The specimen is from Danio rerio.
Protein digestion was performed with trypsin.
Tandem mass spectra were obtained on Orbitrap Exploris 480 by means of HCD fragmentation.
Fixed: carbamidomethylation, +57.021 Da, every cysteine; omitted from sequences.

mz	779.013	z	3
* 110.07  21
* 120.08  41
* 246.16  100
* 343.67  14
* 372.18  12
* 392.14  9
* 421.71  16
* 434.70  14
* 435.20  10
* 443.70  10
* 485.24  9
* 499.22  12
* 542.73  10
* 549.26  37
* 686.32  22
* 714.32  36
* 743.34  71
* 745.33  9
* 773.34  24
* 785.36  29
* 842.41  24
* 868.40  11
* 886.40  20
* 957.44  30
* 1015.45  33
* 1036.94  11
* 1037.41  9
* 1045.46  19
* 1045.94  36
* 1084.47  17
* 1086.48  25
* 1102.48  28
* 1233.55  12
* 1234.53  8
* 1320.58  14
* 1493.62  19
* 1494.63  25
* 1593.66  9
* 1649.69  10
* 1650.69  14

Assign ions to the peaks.
| m/z | ion |
|---|---|
| 246.16 | y2+ |
| 743.34 | y7+ |
| 120.08 | immonium F |
| 549.26 | y5+ |
| 714.32 | b7+ |
| 1015.45 | b10+ |
| 957.44 | y9+ |
| 785.36 | b8+ |
| 1102.48 | b11+ |
| 1494.63 | b14+ isotope |
| 1086.48 | y10+ |
| 842.41 | y8+ |
| 773.34 | prec-NH3+++ |
| 686.32 | y6+ |
| 110.07 | immonium H |
| 886.40 | b9+ |
| 1493.62 | b14+ |
| 1084.47 | b11-H2O+ |
| 421.71 | y8++ |
| 434.70 | b9-H2O++ |
| 343.67 | y6++ |
| 1320.58 | y12+ |
| 1650.69 | b16+ isotope |
| 372.18 | y7++ |
| 1233.55 | y11+ |
| 499.22 | b10-H2O++ |
| 1036.94 | b20-NH3++ |
| 1649.69 | b16+ |
| 435.20 | b9-NH3++ |

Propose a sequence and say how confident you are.
#1 REQAGGDATESFEDVGHSTDAR | near certain, 99%

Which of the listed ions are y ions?
y2, y5, y6, y7, y8, y9, y10, y11 and y12.

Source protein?
Cytochrome b5 (cyb5a, Q7T341), residues 54 to 75.